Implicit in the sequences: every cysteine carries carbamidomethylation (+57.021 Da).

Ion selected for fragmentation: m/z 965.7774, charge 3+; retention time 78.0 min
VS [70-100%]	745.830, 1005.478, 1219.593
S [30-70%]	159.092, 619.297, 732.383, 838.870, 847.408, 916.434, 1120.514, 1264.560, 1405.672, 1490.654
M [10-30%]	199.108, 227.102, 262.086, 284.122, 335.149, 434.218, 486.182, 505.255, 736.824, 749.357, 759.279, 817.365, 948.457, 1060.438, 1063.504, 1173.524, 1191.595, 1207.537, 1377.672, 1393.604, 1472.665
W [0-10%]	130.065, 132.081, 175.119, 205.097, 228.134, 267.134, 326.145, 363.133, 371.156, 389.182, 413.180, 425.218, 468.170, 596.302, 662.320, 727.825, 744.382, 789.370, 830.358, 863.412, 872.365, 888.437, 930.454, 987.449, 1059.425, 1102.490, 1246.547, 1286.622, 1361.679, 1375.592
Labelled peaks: imm W at 159.09, y1 at 175.12, internal PE-CO at 199.11, internal GF at 205.10, internal PE at 227.10, internal IN at 228.13, b2 at 262.09, internal PEG at 284.12, y2 at 335.15, b3 at 363.13, internal PEGS at 371.16, internal WPE at 413.18, y3 at 434.22, internal PEGSD at 486.18, y4 at 505.26, y5 at 619.30, y6 at 732.38, y14-H2O²⁺ at 736.82, y14²⁺ at 745.83, a7 at 789.37, b7 at 817.37, y15-NH3²⁺ at 830.36, y15²⁺ at 838.87, y7 at 847.41, a8 at 888.44, b8 at 916.43, y8-H2O at 930.45, y8 at 948.46, y9 at 1005.48, b9 at 1063.50, y10-H2O at 1102.49, b10 at 1120.51, y21-NH3²⁺ at 1173.52, a11 at 1191.60, y11 at 1207.54, b11 at 1219.59, y12-H2O at 1246.55, y12 at 1264.56, y13-H2O at 1375.59, a12 at 1377.67, y13 at 1393.60, b12 at 1405.67, y14 at 1490.65
Sequences that fit:
1. TCTLGFHVFGVWPEGSDGTDINAVCR (0.99)
Precursor mass error: -0.4 ppm | Explained intensity: 88% | Observed mass: 2894.310 Da

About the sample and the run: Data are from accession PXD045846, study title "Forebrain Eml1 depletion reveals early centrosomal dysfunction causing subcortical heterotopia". The sample originates from Mus musculus. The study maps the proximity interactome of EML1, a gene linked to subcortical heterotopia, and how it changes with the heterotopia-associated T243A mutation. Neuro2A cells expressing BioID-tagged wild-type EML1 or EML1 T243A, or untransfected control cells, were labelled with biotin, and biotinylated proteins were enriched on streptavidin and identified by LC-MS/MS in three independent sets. Conditions of this sample: strain: Neuro2A; material: cells; genotype: BioID-EML1 wild type; treatment: biotin; dose: 0.05 mM; extract: streptavidin pull-down of biotinylated proteins. Proteolytic enzyme: trypsin. MS instrument: Q Exactive | fragmentation: HCD.